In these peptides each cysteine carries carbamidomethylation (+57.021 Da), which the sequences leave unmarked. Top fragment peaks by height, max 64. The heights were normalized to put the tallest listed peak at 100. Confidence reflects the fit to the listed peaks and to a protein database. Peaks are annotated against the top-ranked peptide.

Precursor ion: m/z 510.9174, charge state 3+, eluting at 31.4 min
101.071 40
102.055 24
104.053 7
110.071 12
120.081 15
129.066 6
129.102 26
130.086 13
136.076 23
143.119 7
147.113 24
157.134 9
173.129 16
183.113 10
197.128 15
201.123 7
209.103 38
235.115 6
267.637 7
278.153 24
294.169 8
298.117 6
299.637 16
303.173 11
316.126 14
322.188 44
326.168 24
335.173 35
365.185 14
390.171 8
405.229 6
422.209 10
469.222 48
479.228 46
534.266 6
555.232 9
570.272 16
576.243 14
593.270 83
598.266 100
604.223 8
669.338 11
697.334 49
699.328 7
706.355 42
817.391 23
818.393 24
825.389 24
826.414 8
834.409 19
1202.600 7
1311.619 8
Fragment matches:
y1 +K 147.113
y2 +M 278.153
y3 +S 365.185
y4 +G 422.209
y5 +G 479.228
y6 +N 593.270
y7 +I 706.355
y8 +Q 834.409
b2 +AH 209.103
b3 +I 322.188
b4 +M[Oxidation] 469.222
b4++ 235.115
b5 +E 598.266
b5++ 299.637
b6 +V 697.334
b7 +Q 825.389
y1-H2O 129.102
y1-NH3 130.086
y6-NH3 576.243
y8-NH3 817.391
b5-CH4SO 534.266
a5 570.272
a6 669.338
internal NGGS 316.126
internal IM[Oxidation]E 390.171
Imm-Q 101.071
Imm-E 102.055
Imm-M 104.053
Imm-H 110.071
y8-NH3 M+1 818.393
Plausible peptides:
1) AHIM[Oxidation]EVQINGGSMK, 0.99
Molecular formula: C63H107N19O21S2
Calculated mass: 1529.7330 Da
Intensity explained: 77%
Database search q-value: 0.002
Protein's organism: Plasmodium falciparum
Order not fixed by the main ion series: A1-H2

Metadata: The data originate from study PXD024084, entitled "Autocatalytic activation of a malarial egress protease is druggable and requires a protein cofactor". Sample from Plasmodium falciparum 3D7. Conditions of this sample: material: schizonts (in human erythrocytes); extract: anti-HA immunoprecipitate, SDS-PAGE gel band; fraction: gel band G. Protease for the digest: trypsin. Mass spectrometer: Orbitrap Fusion Lumos. Fragmentation method: HCD.